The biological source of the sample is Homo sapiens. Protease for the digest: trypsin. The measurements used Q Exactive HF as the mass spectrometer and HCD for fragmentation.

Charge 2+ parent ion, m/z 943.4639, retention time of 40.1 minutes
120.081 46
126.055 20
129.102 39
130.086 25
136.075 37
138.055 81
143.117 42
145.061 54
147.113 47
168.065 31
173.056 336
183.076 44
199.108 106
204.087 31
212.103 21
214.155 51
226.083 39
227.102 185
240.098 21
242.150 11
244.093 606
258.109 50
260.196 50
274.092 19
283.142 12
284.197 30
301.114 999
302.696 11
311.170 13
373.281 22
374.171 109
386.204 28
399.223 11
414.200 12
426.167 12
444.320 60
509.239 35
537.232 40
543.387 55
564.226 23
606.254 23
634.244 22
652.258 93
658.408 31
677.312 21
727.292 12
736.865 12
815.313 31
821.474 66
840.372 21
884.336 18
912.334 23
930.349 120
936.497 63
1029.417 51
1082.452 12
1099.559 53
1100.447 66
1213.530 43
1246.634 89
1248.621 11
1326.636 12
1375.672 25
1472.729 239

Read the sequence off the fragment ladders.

With a charge of 2+, the precursor at m/z 943.4639 amounts to 1884.913 Da as a neutral molecule.

y series, reading in from the C-terminus, initial value water plus a proton (19.018):
y1 147.113: +128.095 = K
y2 260.196: +113.083 = L/I
y3 373.281: +113.085 = L/I
y4 444.320: +71.039 = A
y5 543.387: +99.067 = V
y6 658.408: +115.021 = D
y7 821.474: +163.066 = Y
y8 936.497: +115.023 = D
y9 1099.559: +163.062 = Y
y10 1246.634: +147.075 = F
y11 1375.672: +129.038 = E
y12 1472.729: +97.057 = P
Last y -> MH+ (whole peptide): 413.19 = a gap, left open

Starting from a proton (1.007), the b series reads from the N-terminus:
b 173.056: +172.049 = a gap (could be D + G, in either order)
b 244.093: +71.037 = A
b 301.114: +57.021 = G
b 414.200: +113.086 = L/I

Reading, N- to C-terminus: <172.049>AGLPEFYDYDVALLK (unresolved stretches are given as masses). Any L could be I.

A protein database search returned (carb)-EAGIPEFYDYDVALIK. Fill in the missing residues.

172.049: (carb)-E, 172.048 by calculation
Total: 1884.915 Da calculated, 1884.913 Da from the precursor.

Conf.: highly likely
What each peak is: immonium F 120.081; y(1)-H2O 129.102; y(1)-NH3 130.086; immonium Y 136.075; a(1) 145.061; y(1) 147.113; b(1) 173.056; internal-PE-CO 199.108; b(2)-H2O 226.083; internal-PE 227.102; internal-AGI 242.150; b(2) 244.093; y(2) 260.196; internal-VAL 284.197; b(3) 301.114; y(3) 373.281; internal-PEF 374.171; a(4) 386.204; internal-DVAL 399.223; b(4) 414.200; internal-FYD 426.167; y(4) 444.320; internal-PEFY 537.232; y(5) 543.387; internal-PEFYD 652.258; y(6) 658.408; y(12)²⁺ 736.865; y(7) 821.474; y(8) 936.497; y(9) 1099.559; y(10) 1246.634; y(11) 1375.672; y(12) 1472.729